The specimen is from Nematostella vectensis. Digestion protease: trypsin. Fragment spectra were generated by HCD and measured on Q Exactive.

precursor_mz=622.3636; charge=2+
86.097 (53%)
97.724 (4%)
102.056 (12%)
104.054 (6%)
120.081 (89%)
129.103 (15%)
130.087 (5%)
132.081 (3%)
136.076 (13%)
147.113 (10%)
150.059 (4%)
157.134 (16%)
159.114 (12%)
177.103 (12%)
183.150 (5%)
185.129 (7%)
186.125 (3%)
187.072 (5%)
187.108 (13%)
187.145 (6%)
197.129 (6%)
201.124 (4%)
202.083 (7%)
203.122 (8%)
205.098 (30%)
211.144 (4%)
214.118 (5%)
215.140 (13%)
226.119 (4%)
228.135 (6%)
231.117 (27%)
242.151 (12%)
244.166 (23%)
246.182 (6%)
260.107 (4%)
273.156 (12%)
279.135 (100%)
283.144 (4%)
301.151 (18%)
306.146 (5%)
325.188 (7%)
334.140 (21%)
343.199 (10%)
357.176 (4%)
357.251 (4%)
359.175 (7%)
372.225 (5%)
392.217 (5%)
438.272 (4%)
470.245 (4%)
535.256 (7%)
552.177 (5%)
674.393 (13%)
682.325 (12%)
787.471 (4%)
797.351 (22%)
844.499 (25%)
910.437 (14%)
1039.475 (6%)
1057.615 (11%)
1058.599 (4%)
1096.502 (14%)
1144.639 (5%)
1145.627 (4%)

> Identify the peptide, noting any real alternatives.
VSGGVGISVMLPK - 0.99

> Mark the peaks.
147.113 is y1+ +K, 244.166 is y2+ +P, 357.251 is y3+ +L, 674.393 is y6+ +SVM, 787.471 is y7+ +I, 844.499 is y8+ +G, 1057.615 is y11+ +GGV, 1144.639 is y12+ +S, 187.108 is b2+ +VS, 301.151 is b4+ +GG, 129.103 is y1-H2O+, 130.087 is y1-NH3+, 226.119 is b3-H2O+, 283.144 is b4-H2O+, 159.114 is a2+, 273.156 is a4+, 202.083 is int. SGG, 214.118 is int. GGV, 86.097 is immonium L/I, 104.054 is immonium M

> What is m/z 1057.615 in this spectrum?
m/z 1057.615 is assigned as y11+, that is, the last 11 residues (GGVGISVMLPK), charge 1+.